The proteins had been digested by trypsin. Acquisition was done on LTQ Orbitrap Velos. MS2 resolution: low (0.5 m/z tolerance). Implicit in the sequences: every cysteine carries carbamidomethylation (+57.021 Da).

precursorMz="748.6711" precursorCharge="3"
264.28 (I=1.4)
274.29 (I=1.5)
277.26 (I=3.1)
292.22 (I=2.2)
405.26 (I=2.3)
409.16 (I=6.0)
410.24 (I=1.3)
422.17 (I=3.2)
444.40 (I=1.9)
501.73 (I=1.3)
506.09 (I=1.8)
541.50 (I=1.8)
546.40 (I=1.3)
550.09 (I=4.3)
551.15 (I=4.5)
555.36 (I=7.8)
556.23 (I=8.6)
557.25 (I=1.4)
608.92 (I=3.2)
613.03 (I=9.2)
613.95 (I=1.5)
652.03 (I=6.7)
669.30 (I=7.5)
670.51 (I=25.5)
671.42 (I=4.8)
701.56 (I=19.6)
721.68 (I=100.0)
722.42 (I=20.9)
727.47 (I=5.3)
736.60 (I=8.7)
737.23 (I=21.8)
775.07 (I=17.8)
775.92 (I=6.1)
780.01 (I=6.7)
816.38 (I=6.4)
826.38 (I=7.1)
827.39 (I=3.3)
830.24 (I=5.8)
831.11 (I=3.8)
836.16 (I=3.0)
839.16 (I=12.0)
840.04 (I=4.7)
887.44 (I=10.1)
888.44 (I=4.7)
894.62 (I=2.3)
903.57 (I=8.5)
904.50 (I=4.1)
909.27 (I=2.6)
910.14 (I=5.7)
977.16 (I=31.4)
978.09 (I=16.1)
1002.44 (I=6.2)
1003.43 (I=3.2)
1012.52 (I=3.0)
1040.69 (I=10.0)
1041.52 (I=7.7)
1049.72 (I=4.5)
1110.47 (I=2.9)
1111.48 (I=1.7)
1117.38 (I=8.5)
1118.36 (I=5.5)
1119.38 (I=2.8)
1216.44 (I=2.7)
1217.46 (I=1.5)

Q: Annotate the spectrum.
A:
m/z 977.16: y16²⁺
m/z 670.51: b11-H2O²⁺
m/z 701.56: y12²⁺
m/z 775.07: y13²⁺
m/z 839.16: y14²⁺
m/z 887.44: y7
m/z 1040.69: b17-H2O²⁺
m/z 613.03: b10-H2O²⁺
m/z 556.23: y4
m/z 1117.38: y9
m/z 903.57: y15²⁺
m/z 555.36: b9-H2O²⁺
m/z 669.30: y5
m/z 826.38: b6-NH3
m/z 816.38: y6
m/z 1002.44: y8
m/z 409.16: y3
m/z 1118.36: y9 iso1
m/z 888.44: y7 iso1
m/z 827.39: b6-NH3 iso1
m/z 1003.43: y8 iso1
m/z 608.92: y10²⁺
m/z 1216.44: y10
m/z 292.22: b2
m/z 1217.46: y10 iso1
m/z 557.25: y4 iso1
m/z 410.24: y3 iso1

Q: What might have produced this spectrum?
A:
* QYFEQFGKVDDAM(ox)LM(ox)FDK	secure